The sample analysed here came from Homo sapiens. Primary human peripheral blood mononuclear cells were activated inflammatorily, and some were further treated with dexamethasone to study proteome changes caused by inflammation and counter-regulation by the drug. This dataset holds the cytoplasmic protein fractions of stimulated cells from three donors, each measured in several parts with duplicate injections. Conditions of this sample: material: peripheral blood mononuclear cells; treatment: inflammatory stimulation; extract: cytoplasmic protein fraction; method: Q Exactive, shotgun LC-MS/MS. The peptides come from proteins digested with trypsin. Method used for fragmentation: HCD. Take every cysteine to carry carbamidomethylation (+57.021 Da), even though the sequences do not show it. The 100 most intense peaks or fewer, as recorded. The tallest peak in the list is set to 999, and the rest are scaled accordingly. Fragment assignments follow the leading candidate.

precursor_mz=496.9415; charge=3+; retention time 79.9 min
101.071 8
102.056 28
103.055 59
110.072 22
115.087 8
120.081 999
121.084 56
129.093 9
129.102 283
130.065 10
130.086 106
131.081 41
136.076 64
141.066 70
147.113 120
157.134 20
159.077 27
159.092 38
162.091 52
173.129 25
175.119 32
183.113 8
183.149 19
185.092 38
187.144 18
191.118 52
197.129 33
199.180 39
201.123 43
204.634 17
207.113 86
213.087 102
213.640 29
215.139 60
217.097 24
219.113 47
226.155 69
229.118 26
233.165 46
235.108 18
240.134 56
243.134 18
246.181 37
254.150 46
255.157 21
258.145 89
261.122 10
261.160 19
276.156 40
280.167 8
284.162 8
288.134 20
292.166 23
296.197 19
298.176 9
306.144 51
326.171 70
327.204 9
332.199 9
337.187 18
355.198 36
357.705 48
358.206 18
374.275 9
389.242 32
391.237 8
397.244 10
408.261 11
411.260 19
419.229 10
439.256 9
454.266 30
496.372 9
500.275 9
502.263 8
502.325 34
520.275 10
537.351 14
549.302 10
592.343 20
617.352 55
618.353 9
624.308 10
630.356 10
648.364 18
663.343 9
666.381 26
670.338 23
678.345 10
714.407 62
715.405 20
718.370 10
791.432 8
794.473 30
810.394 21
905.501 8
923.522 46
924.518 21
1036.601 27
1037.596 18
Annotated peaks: 147.113 y1 | 246.181 y2 | 374.275 y3 | 666.381 y5 | 794.473 y6 | 923.522 y7 | 1036.601 y8 | 592.343 y9^2 | 235.108 b2 | 306.144 b3 | 129.102 y1-H2O | 130.086 y1-NH3 | 648.364 y5-H2O | 905.501 y7-H2O | 217.097 b2-H2O | 288.134 b3-H2O | 663.343 b11-NH3^2 | 207.113 a2 | 131.081 int SA-CO | 141.066 int SA-H2O | 159.077 int SA | 191.118 int AF-CO | 215.139 int LE-CO | 219.113 int AF | 233.165 int FL-CO | 240.134 int EK-H2O | 243.134 int LE | 258.145 int EK | 261.160 int FL | 292.166 int YK | 332.199 int AFL | 391.237 int YKV | 419.229 int SAFL | 500.275 int LEKE | 520.275 int EYKV | 549.302 int KEYK | 102.056 Imm-E | 120.081 Imm-F | 136.076 Imm-Y | 121.084 Imm-F isotope | 924.518 y7 isotope | 1037.596 y8 isotope
First choice: FSAFLEKEYKVK
Est. probability: 99%
PTMs: none; Mass error: +0.2 ppm; Intensity explained: 64%; Bonds covered: 9 of 11; From protein: Glycogen phosphorylase, brain form (PYGB, P11216); Protein positions: 546-557; Stretches of unproven order: F1-S2, E8-Y9